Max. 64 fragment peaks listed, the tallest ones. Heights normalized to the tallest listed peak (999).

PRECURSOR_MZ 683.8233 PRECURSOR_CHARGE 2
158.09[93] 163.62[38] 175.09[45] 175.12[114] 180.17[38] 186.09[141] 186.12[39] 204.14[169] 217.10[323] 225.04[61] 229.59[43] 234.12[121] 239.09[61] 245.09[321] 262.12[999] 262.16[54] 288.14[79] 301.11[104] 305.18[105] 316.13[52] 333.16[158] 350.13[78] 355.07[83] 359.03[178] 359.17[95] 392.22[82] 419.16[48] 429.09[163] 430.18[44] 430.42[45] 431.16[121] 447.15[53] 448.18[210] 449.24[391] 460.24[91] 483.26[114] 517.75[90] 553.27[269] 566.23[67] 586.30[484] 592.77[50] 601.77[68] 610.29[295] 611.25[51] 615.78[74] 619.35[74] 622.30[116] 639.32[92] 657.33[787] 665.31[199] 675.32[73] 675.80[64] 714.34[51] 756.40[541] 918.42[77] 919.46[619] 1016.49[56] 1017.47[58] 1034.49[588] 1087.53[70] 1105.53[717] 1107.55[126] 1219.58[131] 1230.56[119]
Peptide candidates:
* FNADYVAHGSTGK | high
Mods: none
Matched intensity: 77%
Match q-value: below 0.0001
Taxon: Aquifex aeolicus
Measured neutral mass: 1365.632 Da
Residues whose order the peaks leave open: G12-K13
Matched peaks: 158.09: internal-NA-CO, 186.09: internal-NA, 186.12: y(2)-H2O, 204.14: y(2), 234.12: a(2), 245.09: b(2)-NH3, 262.12: b(2), 301.11: internal-NAD, 305.18: y(3), 316.13: b(3)-NH3, 333.16: b(3), 350.13: internal-ADY, 392.22: y(4), 430.18: b(4)-H2O, 431.16: b(4)-NH3, 448.18: b(4), 449.24: y(5), 460.24: y(9)^2+, 517.75: y(10)^2+, 553.27: y(11)^2+, 586.30: y(6), 601.77: b(12)-H2O^2+, 610.29: y(12)^2+, 611.25: b(5), 639.32: y(7)-H2O, 657.33: y(7), 675.32: p-NH3^2+, 756.40: y(8), 918.42: b(8), 919.46: y(9), 1016.49: y(10)-H2O, 1017.47: y(10)-NH3, 1034.49: y(10), 1087.53: y(11)-H2O, 1105.53: y(11), 1219.58: y(12)

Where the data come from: Species: Aquifex aeolicus. Conditions of this sample: strain: VF5; material: cells; medium: SME mineral medium with thiosulfate under H2/CO2; time: late exponential phase; extract: total protein extract (5% SDS), S-Trap digestion. Enzymatic digestion was performed using trypsin. Note that the data were acquired on Q Exactive with HCD fragmentation.